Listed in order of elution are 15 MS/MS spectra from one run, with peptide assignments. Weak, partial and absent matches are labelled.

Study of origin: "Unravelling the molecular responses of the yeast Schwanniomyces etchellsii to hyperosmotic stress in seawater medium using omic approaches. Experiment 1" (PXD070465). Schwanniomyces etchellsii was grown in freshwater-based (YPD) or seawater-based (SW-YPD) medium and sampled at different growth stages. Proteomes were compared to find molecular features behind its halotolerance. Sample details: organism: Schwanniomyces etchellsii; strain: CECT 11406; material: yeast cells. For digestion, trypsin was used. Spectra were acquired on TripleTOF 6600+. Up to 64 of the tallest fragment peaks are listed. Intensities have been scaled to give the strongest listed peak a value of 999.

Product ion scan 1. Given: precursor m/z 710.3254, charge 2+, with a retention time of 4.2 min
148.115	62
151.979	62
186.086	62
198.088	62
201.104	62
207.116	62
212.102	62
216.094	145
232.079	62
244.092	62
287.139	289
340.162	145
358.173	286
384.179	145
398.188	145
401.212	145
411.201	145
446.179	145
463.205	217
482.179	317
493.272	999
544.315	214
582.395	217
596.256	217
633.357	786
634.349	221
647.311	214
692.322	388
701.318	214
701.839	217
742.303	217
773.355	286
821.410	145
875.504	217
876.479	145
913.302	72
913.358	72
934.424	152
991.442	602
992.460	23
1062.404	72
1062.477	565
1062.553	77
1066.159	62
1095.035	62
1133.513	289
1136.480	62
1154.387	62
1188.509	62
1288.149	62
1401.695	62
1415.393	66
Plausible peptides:
1. ASGAAAGGETPSGSSGR: 0.90
Chemical formula: C54H90N20O25
Intensity explained: 37%
Backbone bonds with an ion: 7 of 16
Peak identities:
ion	m/z
y7	647.311
y10	934.424
y11	991.442
y12	1062.477
y13	1133.513
b3	216.094
b4	287.139
b5	358.173
b10	773.355
b15	1188.509
b3-H2O	198.088
b5-H2O	340.162
b6-H2O	411.201
p-H2O++	701.318
AGG internal	186.086
GGE internal	244.092

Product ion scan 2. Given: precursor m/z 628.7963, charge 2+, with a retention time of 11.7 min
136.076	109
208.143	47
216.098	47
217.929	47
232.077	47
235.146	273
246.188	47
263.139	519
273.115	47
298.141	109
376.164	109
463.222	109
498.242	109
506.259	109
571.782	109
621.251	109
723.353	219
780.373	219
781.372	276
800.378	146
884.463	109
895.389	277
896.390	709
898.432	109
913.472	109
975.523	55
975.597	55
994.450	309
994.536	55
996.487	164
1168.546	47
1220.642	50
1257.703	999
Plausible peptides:
1. VYVDGPYGGSSR: 0.90
Chemical formula: C55H81N15O19
Intensity explained: 35%
Backbone bonds with an ion: 5 of 11
Peak identities:
ion	m/z
y5	463.222
y7	723.353
y8	780.373
y9	895.389
y10	994.450
b2	263.139
a2	235.146
Y immonium	136.076

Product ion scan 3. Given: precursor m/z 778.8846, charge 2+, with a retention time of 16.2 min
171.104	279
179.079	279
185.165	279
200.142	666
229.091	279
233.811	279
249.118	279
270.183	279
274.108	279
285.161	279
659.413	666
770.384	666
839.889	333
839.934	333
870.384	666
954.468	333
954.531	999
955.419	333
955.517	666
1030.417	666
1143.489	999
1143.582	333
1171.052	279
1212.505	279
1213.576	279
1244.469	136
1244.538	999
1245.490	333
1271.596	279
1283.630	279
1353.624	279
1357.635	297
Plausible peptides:
1. AKLTIC[+57.0215]C[+57.0215]DGIYSR: 0.90
Chemical formula: C65H109N19O21S2
Intensity explained: 36%
Backbone bonds with an ion: 5 of 12
Peak identities:
ion	m/z
y7	870.384
y8	1030.417
y9	1143.489
y10	1244.538
y11	1357.635
b2	200.142
p-NH3++	770.384

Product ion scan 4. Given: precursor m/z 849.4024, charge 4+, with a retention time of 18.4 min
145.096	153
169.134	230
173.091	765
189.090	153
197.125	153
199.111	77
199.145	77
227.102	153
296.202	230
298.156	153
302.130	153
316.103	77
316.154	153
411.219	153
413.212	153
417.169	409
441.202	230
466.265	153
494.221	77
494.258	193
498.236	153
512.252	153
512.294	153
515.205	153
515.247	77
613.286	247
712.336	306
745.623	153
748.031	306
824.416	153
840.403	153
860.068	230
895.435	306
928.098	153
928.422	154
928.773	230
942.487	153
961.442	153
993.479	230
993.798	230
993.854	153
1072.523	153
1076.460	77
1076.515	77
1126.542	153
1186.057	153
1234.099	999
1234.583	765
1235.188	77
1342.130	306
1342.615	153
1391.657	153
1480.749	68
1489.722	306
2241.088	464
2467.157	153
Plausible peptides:
1. TAEDPVVSEPEPMETSKSEADAAKAEGNTLYK: 0.90
Chemical formula: C143H228N36O57S
Intensity explained: 50%
Backbone bonds with an ion: 12 of 31
Peak identities:
ion	m/z
y7	824.416
y8	895.435
y14	1480.749
y18++	942.487
y20++	1072.523
y21	2241.088
y23	2467.157
y23++	1234.099
y25++	1342.130
y26++	1391.657
y26+++	928.098
y28++	1489.722
y28+++	993.479
b2	173.091
b3	302.130
b4	417.169
b6	613.286
b9	928.422
a2	145.096
VV internal	199.145
EP internal	227.102
EDPV internal	441.202

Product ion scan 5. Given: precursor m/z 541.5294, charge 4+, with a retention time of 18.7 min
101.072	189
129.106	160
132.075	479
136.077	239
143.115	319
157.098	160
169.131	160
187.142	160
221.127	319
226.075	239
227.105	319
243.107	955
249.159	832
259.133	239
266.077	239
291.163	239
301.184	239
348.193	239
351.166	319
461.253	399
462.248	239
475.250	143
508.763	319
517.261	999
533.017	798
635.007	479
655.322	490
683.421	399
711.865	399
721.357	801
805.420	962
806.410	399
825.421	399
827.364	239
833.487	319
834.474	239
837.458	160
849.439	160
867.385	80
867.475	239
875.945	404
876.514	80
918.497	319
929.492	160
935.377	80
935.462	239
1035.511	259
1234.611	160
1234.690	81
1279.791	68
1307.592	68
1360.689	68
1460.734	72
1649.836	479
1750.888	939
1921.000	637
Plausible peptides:
1. NQGLTGGLLHSHVQGFPEGSK: 0.90
Chemical formula: C94H147N29O30
Intensity explained: 39%
Backbone bonds with an ion: 8 of 20
Peak identities:
ion	m/z
y3	291.163
y5	517.261
y5++	259.133
y7	721.357
y12++	655.322
y13++	711.865
y16	1649.836
y16++	825.421
y17	1750.888
y17++	875.945
y19	1921.000
b2	243.107
b9-NH3	837.458
Q immonium	101.072

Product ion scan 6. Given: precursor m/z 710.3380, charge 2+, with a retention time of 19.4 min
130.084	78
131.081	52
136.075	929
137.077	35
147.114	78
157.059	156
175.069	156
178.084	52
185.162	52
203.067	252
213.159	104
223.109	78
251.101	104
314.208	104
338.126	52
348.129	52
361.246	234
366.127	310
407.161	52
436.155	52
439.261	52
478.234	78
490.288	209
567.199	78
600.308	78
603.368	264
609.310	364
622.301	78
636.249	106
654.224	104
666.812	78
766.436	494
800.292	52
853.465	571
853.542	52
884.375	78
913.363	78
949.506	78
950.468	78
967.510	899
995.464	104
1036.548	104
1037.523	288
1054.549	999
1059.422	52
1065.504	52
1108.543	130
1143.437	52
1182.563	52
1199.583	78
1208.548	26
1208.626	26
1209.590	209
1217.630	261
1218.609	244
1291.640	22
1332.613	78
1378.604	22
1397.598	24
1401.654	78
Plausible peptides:
1. SDYSNSYIETLK: 0.99
Chemical formula: C62H94N14O24
Intensity explained: 75%
Backbone bonds with an ion: 10 of 11
Peak identities:
ion	m/z
y1	147.114
y3	361.246
y4	490.288
y5	603.368
y6	766.436
y7	853.465
y8	967.510
y9	1054.549
y10++	609.310
y11	1332.613
y11++	666.812
b2	203.067
b3	366.127
b5	567.199
b6	654.224
b9	1059.422
y1-NH3	130.084
y8-H2O	949.506
y8-NH3	950.468
y9-H2O	1036.548
y9-NH3	1037.523
y10-H2O	1199.583
y10-H2O++	600.308
b8-NH3	913.363
b10-NH3	1143.437
a2	175.069
YS-CO internal	223.109
YS internal	251.101
Y immonium	136.075
Y immonium M+1	137.077

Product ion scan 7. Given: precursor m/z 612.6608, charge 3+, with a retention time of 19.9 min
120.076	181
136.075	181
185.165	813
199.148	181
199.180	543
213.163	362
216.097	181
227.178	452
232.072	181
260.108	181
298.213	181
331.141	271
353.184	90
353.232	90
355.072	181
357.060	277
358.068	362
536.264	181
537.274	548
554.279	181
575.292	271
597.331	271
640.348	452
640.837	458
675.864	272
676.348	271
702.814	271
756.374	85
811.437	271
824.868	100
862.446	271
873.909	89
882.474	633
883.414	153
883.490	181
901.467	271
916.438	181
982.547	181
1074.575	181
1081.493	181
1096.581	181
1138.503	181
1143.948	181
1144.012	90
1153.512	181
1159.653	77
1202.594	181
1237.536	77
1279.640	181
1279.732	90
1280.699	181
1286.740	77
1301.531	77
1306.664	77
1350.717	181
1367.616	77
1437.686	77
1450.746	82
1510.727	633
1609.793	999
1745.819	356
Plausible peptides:
1. ILVC[+57.0215]APSNVAVDHLAEK: 0.90
Chemical formula: C80H134N22O25S
Intensity explained: 36%
Backbone bonds with an ion: 7 of 16
Peak identities:
ion	m/z
y5	597.331
y7	811.437
y8	882.474
y12	1279.640
y12++	640.348
y13	1350.717
y13++	675.864
y14	1510.727
y15	1609.793
y15+++	537.274
b2	227.178
a2	199.180

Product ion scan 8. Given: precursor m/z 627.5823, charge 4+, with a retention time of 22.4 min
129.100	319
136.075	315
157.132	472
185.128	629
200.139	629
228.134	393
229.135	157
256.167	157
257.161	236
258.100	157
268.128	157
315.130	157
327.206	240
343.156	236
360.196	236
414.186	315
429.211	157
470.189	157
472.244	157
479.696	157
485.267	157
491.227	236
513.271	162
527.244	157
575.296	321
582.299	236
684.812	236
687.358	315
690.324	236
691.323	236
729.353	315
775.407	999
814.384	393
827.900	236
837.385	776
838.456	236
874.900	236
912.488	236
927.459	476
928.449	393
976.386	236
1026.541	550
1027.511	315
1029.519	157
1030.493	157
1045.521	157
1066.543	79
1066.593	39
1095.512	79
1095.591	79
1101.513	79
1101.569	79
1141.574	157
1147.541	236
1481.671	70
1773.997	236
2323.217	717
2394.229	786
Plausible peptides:
1. LAAAEEVSDKKPQLQGLFANYSK: 0.90
Chemical formula: C112H179N29O36
Intensity explained: 31%
Backbone bonds with an ion: 9 of 22
Peak identities:
ion	m/z
y5	582.299
y6	729.353
y9	1027.511
y16++	912.488
y18++	1026.541
y21	2323.217
y22	2394.229
b2	185.128
b3	256.167
b4	327.206
a2	157.132
Y immonium	136.075

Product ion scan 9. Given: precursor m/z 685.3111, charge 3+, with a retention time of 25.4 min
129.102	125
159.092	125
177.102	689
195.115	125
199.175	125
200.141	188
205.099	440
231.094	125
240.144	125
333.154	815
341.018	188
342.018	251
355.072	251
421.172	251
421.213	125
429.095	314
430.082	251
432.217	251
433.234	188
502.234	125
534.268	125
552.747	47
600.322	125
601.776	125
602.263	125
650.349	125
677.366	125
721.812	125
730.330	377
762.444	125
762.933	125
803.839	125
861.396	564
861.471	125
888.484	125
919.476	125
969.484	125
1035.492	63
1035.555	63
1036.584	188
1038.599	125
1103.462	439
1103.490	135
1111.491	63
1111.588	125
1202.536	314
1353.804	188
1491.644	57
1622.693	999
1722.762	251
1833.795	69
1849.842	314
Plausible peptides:
1. GFQVYQEVC[+57.0215]AAC[+57.0215]HSLER: 0.90
Chemical formula: C87H132N26O28S2
Intensity explained: 51%
Backbone bonds with an ion: 7 of 16
Peak identities:
ion	m/z
y9	1103.462
y10	1202.536
y10++	601.776
y12++	730.330
y13	1622.693
y14++	861.396
y15	1849.842
b2	205.099
b3	333.154
b4	432.217
b9	1111.491
y12-NH3++	721.812
a2	177.102
YQE internal	421.172

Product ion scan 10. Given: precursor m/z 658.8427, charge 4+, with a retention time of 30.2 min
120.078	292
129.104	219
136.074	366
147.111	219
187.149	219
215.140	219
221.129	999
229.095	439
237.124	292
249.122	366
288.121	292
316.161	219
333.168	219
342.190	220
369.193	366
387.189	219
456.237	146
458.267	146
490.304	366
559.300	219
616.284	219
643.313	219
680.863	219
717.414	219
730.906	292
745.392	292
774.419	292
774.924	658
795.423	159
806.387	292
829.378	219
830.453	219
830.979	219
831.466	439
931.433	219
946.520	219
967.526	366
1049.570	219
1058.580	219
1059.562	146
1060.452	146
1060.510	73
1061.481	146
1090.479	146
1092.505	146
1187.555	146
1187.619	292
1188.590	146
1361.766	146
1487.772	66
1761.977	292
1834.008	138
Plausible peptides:
1. TFTDAYTATLSQYHGMLIKPVFK: 0.90
Chemical formula: C123H186N28O34S
Intensity explained: 37%
Backbone bonds with an ion: 9 of 22
Peak identities:
ion	m/z
y1	147.111
y4	490.304
y12++	730.906
y13++	774.419
y14++	830.979
y15	1761.977
y17++	967.526
y21+++	795.423
b2	249.122
b15++	829.378
y1-H2O	129.104
a2	221.129
TDA internal	288.121
F immonium	120.078
Y immonium	136.074

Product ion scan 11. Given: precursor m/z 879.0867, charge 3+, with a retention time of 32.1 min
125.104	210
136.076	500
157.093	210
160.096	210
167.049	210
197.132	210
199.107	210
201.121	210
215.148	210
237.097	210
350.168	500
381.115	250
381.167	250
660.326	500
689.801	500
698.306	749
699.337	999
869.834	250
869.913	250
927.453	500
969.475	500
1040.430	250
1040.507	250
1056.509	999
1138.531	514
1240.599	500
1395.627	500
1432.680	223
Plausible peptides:
1. KDSDEIYTSVQELAEDLPDNTPR: 0.60
Peak identities:
ion	m/z
y6	699.337
y6++	350.168
y8	927.453
y9	1056.509
y11	1240.599
b10	1138.531
b12	1395.627
b12++	698.306
b12-NH3++	689.801
TP internal	199.107
Y immonium	136.076

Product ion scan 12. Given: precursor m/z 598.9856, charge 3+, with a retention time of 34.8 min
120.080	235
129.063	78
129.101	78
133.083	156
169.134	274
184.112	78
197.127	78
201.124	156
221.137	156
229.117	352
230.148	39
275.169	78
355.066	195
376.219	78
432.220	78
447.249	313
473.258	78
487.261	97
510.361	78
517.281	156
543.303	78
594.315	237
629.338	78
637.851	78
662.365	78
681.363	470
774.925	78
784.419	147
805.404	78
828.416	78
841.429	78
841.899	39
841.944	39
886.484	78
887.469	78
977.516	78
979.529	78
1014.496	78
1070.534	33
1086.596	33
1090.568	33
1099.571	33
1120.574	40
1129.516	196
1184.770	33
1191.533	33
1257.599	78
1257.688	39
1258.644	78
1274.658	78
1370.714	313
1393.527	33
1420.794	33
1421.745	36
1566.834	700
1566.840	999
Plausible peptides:
1. LDPVIKDWFSFATQK: 0.99
Chemical formula: C86H127N19O23
Intensity explained: 52%
Backbone bonds with an ion: 12 of 14
Peak identities:
ion	m/z
y2	275.169
y3	376.219
y4	447.249
y5	594.315
y6	681.363
y7	828.416
y8	1014.496
y9	1129.516
y10	1257.599
y11	1370.714
y13	1566.834
y14++	841.429
b2	229.117
y1-H2O	129.101
y13-H2O++	774.925
a2	201.124
PV-CO internal	169.134
PV internal	197.127
F immonium	120.080

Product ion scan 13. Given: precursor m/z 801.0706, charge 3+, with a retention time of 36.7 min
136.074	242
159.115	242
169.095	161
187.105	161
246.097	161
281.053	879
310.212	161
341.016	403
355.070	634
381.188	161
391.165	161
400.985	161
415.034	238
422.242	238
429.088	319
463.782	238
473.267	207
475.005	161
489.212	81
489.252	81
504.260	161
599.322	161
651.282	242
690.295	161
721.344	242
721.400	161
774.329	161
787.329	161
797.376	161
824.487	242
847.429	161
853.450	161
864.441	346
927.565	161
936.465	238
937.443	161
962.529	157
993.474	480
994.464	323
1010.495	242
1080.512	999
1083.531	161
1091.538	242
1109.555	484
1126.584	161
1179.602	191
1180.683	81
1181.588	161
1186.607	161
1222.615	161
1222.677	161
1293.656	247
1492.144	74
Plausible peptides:
1. VSSALYEPYVIVSGYTYQFSK: 0.90
Chemical formula: C114H165N23O34
Intensity explained: 32%
Backbone bonds with an ion: 8 of 20
Peak identities:
ion	m/z
y7	936.465
y8	993.474
y9	1080.512
y10	1179.602
b2	187.105
b8	847.429
b9	1010.495
b10	1109.555
b11	1222.615
b2-H2O	169.095
b10-H2O	1091.538
a2	159.115
Y immonium	136.074

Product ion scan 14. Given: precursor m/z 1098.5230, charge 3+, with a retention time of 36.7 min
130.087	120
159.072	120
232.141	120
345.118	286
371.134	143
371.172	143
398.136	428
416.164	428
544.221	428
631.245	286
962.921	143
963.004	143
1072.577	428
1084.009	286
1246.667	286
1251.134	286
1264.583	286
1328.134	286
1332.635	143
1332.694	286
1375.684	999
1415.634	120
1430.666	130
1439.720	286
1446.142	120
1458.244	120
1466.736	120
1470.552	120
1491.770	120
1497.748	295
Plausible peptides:
1. C[+57.0215]PSAQSYYELGASDLEFRFPEPGFLEGVK: 0.60
Peak identities:
ion	m/z
y10	1072.577
y24++	1375.684
y25++	1439.720
b3	345.118
b4	416.164
b5	544.221
b6	631.245
y1-NH3	130.087
y26-NH3++	1466.736
b22-NH3++	1264.583

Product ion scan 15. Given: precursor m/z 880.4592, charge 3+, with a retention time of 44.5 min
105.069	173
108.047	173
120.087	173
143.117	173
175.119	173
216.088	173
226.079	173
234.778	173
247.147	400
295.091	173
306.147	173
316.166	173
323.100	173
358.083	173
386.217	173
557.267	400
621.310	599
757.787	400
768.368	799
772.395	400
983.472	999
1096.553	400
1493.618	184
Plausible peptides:
1. VFLAGLLEGSSNQNLLSQFPAMFR: 0.60
Peak identities:
ion	m/z
y1	175.119
y5	621.310
y8	983.472
y9	1096.553
b2	247.147
FPA internal	316.166